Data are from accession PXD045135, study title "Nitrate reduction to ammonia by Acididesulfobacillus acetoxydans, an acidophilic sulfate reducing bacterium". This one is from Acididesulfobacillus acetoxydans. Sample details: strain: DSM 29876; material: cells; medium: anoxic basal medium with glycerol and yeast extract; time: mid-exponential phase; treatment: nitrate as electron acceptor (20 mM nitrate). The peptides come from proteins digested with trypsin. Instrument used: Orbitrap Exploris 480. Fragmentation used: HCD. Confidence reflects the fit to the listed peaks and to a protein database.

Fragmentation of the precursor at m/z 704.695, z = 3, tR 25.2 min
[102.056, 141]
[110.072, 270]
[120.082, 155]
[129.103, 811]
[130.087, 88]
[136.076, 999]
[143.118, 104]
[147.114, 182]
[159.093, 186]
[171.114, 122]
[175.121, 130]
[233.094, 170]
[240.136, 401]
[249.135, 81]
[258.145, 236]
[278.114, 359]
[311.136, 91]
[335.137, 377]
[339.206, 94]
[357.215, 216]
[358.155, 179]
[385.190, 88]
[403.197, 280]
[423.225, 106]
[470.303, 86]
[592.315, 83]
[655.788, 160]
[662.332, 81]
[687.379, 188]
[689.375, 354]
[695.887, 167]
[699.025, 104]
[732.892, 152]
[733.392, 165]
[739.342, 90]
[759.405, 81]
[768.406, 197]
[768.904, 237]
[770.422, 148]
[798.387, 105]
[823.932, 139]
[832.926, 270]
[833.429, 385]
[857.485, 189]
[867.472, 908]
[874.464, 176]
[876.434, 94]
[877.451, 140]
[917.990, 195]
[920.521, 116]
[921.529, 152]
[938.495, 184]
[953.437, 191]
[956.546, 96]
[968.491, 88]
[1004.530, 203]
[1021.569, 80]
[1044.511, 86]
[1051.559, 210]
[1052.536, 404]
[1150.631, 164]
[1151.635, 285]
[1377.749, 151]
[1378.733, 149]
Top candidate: YNGIEASPLYHPPLHFEK
Confidence in the match: 99%
Modifications: none; Monoisotopic mass: 2111.0476 Da; Explained intensity: 57%; Bonds covered: 11 of 17; Protein's organism: Acididesulfobacillus acetoxydans; Order not fixed by the main ion series: Y1-N2, P8-Y10, P13-H15, F16-E17
Fragment ions: 136.08 (Imm-Y), 867.47 (y7), 129.10 (y1-18), 833.43 (y14^2 M+1), 335.14 (b3), 278.11 (b2), 689.38 (y11^2), 110.07 (Imm-H), 832.93 (y14^2), 768.90 (y13^2 M+1), 258.15 (y2-18), 1004.53 (y8), 768.41 (y13^2), 917.99 (y16^2), 147.11 (y1), 733.39 (y12^2 M+1), 120.08 (Imm-F), 732.89 (y12^2), 1377.75 (y11), 770.42 (y6), 102.06 (Imm-E), 823.93 (y14-18^2), 171.11 (int(GI)), 423.23 (y3), 143.12 (int(GI-28)), 699.03 (parent-17^3), 130.09 (y1-17), 759.41 (y13-18^2)